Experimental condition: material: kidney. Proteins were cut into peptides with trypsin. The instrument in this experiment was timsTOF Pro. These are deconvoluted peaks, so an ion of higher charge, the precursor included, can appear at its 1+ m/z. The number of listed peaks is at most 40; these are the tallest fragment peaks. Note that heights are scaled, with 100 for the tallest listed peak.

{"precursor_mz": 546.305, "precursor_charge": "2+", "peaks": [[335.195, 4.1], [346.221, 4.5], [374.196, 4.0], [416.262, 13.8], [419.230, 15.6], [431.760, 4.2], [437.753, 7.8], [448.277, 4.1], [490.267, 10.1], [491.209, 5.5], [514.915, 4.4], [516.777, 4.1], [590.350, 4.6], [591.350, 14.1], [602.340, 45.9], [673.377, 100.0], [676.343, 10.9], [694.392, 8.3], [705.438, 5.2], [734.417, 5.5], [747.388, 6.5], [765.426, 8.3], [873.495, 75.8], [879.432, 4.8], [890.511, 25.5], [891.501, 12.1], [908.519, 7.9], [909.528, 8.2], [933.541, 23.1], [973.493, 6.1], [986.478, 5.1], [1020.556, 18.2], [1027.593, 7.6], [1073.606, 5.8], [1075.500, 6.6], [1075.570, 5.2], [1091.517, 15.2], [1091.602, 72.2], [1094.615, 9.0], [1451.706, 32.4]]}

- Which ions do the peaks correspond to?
  416.262: y4, 602.340: y5, 673.377: y6, 873.495: y7, 1020.556: y8, 419.230: b3, 490.267: b4, 676.343: b5, 747.388: b6, 374.196: b6++, 1091.602: precursor

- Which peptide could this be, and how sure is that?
  AFK(lac)AWAVAR - 90%